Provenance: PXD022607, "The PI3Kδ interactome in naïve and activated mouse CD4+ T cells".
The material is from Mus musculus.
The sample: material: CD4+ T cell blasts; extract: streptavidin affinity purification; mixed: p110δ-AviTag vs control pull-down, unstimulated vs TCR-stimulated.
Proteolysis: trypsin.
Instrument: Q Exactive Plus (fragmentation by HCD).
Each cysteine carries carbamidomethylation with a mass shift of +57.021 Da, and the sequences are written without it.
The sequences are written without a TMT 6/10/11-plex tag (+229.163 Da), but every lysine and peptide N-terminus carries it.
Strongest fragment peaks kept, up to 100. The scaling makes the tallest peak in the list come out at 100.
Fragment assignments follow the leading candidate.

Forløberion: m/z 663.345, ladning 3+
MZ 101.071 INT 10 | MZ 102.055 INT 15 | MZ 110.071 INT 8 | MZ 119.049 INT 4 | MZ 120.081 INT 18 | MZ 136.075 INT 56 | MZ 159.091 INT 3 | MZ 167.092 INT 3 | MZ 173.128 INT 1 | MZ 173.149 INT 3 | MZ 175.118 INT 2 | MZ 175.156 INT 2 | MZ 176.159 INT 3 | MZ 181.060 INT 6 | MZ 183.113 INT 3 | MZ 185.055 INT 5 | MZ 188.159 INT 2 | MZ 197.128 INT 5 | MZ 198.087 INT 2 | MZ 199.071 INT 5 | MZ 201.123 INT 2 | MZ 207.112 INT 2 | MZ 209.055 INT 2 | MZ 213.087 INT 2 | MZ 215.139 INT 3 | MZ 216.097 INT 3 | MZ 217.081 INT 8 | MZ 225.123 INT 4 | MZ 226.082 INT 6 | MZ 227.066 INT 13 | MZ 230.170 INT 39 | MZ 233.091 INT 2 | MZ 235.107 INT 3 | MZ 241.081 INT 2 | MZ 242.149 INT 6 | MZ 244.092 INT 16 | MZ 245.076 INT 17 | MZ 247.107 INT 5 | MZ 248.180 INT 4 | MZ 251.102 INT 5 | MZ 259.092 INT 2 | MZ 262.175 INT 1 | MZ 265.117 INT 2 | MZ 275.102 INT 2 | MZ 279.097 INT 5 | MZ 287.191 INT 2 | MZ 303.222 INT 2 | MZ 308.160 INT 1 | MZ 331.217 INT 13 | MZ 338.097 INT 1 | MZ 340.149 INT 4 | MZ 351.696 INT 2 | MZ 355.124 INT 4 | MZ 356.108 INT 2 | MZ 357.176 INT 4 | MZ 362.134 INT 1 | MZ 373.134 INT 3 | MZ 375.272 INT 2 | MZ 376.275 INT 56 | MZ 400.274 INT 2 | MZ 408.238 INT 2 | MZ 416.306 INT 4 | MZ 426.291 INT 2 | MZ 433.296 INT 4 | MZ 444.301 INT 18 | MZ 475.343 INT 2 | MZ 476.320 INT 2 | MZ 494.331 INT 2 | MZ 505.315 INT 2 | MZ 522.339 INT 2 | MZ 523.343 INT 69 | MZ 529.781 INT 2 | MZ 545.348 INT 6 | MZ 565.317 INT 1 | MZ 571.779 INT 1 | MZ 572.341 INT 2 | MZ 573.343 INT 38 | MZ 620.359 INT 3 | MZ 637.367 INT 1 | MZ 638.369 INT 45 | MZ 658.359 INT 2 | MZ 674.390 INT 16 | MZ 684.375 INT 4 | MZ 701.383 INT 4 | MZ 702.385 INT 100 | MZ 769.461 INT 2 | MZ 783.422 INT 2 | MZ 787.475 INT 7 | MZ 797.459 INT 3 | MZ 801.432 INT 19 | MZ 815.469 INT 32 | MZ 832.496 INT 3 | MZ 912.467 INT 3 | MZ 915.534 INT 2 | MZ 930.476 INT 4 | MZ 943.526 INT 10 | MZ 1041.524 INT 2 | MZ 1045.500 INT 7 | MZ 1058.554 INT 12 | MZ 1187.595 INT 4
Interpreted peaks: 376.275 y1 +K | 523.343 y2 +F | 262.175 y2++ | 638.369 y3 +D | 801.432 y4 +Y | 930.476 y5 +E | 1045.500 y6 +D | 331.217 b1 +T | 444.301 b2 +L | 573.343 b3 +E | 702.385 b4 +E | 815.469 b5 +L | 943.526 b6 +Q | 1058.554 b7 +D | 1187.595 b8 +E | 620.359 y3-H2O | 783.422 y4-H2O | 912.467 y5-H2O | 426.291 b2-H2O | 684.375 b4-H2O | 797.459 b5-H2O | 1041.524 b7-NH3 | 303.222 a1 | 416.306 a2 | 545.348 a3 | 674.390 a4 | 787.475 a5 | 915.534 a6 | 216.097 QD-CO internal | 217.081 DE-CO internal | 227.066 DE-H2O internal | 241.081 EE-H2O internal | 242.149 LQ internal | 244.092 QD internal | 245.076 DE internal | 251.102 YD-CO internal | 259.092 EE internal | 279.097 YD internal | 355.124 QDE-H2O internal | 357.176 LQD internal | 373.134 QDE internal | 101.071 imm(Q) | 102.055 imm(E) | 120.081 imm(F) | 136.075 imm(Y) | 230.170 intact tag
Top hit: TLEELQDEYDFK 99%
Modified residues: only the fixed ones
Theoretical neutral mass: 1987.0192 Da
Matched intensity: 83%
Protein match: Signal transducer and activator of transcription 1 (Stat1, P42225)
Protein positions: 162-173
Precursor neutral mass: 1987.013 Da
Order not fixed by the main ion series: none